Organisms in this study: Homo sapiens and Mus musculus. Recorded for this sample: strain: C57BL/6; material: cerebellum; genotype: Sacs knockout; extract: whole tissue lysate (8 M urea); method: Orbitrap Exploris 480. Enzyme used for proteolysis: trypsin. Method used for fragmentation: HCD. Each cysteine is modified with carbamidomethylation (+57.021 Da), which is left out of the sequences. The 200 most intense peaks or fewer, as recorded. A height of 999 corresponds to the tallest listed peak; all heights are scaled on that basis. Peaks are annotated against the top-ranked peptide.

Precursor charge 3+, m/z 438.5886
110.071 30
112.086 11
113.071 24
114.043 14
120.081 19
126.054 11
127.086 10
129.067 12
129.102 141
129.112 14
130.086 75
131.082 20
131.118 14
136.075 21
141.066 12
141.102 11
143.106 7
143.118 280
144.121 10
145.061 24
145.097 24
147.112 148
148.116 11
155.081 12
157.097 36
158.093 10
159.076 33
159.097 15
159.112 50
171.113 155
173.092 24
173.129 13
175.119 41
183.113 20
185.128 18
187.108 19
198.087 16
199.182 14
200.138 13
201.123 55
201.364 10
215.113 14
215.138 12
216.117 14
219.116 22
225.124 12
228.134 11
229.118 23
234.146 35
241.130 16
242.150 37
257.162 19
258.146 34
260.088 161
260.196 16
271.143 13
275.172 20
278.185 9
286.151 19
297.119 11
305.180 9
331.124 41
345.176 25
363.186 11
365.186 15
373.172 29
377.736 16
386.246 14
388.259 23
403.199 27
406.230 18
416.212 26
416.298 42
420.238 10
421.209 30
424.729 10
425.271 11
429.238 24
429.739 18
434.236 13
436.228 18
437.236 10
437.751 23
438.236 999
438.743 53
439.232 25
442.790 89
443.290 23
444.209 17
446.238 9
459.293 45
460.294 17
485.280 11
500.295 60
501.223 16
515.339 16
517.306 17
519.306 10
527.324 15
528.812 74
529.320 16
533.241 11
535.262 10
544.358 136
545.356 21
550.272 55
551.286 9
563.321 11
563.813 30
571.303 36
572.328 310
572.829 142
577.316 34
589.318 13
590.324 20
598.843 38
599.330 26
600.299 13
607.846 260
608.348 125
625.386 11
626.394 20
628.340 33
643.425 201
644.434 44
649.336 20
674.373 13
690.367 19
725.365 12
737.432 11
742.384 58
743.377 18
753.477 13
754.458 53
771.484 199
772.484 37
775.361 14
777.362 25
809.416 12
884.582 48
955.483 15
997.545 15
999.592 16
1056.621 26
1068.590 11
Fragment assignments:
  112.086 R-NH3 immonium
  129.102 y1-H2O
  129.112 R immonium
  130.086 y1-NH3
  131.082 internal-AS-CO
  141.066 internal-AS-H2O
  143.118 a2
  144.121 a2+i
  145.061 internal-SG
  147.112 y1
  148.116 y1+i
  159.076 internal-AS
  171.113 b2
  200.138 y3-NH3^2
  201.123 internal-DL-CO
  228.134 internal-QV
  229.118 internal-DL
  242.150 internal-LQ
  258.146 b3
  260.088 internal-SGD
  260.196 y2
  331.124 internal-ASGD
  373.172 internal-SGDL
  377.736 y6-NH3^2
  386.246 y6^2
  416.298 y3
  442.790 y7^2
  443.290 y7^2+i
  500.295 y8^2
  527.324 y4-NH3
  528.812 y9^2
  544.358 y4
  545.356 y4+i
  563.321 y10-H2O^2
  563.813 y10-NH3^2
  572.328 y10^2
  572.829 y10^2+i
  598.843 y11-H2O^2
  599.330 y11-NH3^2
  607.846 y11^2
  608.348 y11^2+i
  626.394 y5-NH3
  643.425 y5
  644.434 y5+i
  754.458 y6-NH3
  771.484 y6
  772.484 y6+i
  999.592 y8
  1056.621 y9
Sequence: VASGDLQVQRLK
Conf.: 99%
Competing matches: none
Modifications: none; Formula: C56H100N18O18; Bond coverage: 11 of 11; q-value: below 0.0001; Source protein: Immunoglobulin superfamily member 8 (Igsf8, Q8R366); Residues: 93-104; Organism: Mus musculus; Neutral mass: 1312.744 Da; Order taken from the database: none